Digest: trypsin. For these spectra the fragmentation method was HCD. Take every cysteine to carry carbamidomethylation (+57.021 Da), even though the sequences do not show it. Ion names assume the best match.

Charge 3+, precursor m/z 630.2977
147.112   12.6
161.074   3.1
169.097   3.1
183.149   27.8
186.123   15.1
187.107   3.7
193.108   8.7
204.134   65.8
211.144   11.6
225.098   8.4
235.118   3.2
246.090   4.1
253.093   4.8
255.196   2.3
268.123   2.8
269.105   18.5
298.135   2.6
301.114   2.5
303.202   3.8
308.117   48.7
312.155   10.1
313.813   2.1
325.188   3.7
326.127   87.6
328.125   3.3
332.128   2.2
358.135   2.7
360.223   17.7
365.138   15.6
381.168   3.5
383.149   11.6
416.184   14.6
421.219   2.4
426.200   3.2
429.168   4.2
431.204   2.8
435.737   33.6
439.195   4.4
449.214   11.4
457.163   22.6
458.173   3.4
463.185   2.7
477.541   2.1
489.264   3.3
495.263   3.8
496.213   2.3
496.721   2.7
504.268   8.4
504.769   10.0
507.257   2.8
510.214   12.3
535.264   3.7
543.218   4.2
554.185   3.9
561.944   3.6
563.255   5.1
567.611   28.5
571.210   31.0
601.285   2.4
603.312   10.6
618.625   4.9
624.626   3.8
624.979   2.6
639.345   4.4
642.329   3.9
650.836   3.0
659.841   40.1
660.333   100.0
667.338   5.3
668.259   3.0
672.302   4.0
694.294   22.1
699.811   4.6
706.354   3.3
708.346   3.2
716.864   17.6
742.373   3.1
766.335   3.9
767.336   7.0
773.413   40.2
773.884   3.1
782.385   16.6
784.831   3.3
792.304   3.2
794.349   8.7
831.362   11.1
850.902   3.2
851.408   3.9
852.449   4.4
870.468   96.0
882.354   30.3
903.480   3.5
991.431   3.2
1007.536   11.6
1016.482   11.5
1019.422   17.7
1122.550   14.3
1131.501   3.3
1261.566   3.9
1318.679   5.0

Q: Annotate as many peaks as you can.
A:
  147.112 y1
  204.134 y2
  303.202 y3
  360.223 y4
  489.264 y5
  603.312 y7
  660.333 y8
  773.413 y9
  870.468 y10
  435.737 y10²⁺
  1007.536 y11
  504.268 y11²⁺
  1122.550 y12
  1318.679 y14
  659.841 y14²⁺
  716.864 y15²⁺
  782.385 y16²⁺
  850.902 y17²⁺
  567.611 y17³⁺
  326.127 b3
  457.163 b4
  571.210 b5
  668.259 b6
  767.336 b7
  882.354 b8
  1019.422 b9
  510.214 b9²⁺
  672.302 b13²⁺
  186.123 y2-H2O
  187.107 y2-NH3
  642.329 y8-H2O
  852.449 y10-H2O
  495.263 y11-H2O²⁺
  650.836 y14-H2O²⁺
  708.346 y15-NH3²⁺
  773.884 y16-NH3²⁺
  308.117 b3-H2O
  554.185 b5-NH3
  784.831 b16-H2O²⁺
  161.074 a2
  298.135 a3
  543.218 a5
  624.626 p-NH3³⁺
  183.149 internal PL-CO
  211.144 internal PL
  225.098 internal DH-CO
  235.118 internal HP
  246.090 internal MN
  253.093 internal DH
  269.105 internal MH
  301.114 internal GGGE
  312.155 internal PVD
  325.188 internal PLGG
  383.149 internal HMN
  426.200 internal NPVD
  449.214 internal PVDH
  504.769 y11²⁺ isotope
  851.408 y17²⁺ isotope

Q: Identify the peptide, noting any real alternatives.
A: GMHMNPVDHPLGGGEGVGK, probability 99%